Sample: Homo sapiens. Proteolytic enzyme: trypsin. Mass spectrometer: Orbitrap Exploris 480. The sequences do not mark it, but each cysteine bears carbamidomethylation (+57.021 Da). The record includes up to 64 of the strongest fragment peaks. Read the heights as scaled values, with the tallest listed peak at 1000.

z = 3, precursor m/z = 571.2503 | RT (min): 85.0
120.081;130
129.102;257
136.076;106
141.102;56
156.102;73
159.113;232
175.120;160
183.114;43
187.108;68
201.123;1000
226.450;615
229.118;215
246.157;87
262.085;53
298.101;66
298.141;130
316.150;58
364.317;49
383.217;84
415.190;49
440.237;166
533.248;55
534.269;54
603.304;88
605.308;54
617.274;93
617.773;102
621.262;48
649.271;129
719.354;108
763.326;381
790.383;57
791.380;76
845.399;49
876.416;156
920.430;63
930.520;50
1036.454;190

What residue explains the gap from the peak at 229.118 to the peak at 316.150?
Here the gap is 87.032, a match for serine (S) with its residue mass of 87.032.

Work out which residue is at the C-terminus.
Arginine (R)

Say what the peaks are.
mz,ion
175.120,y1 +R
246.157,y2 +A
383.217,y3 +H
440.237,y4 +G
603.304,y5 +Y
763.326,y6 +C
876.416,y7 +I
1036.454,y8 +C
649.271,y11^2 +GGM(+15.99)
229.118,b2 +DI
316.150,b3 +S
298.141,b3-18
201.123,a2
159.113,internal-SV-28
187.108,internal-SV
262.085,internal-GGM(+15.99)
136.076,Y immonium

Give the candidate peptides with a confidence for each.
DISVGGM(+15.99)CICYGHAR
Confidence in the match: 99%
Further peaks fit a co-eluting peptide: MKVESSQEANAEVMR (3+), giving y4 534.269, y5 605.308, y6 719.354, b7 790.383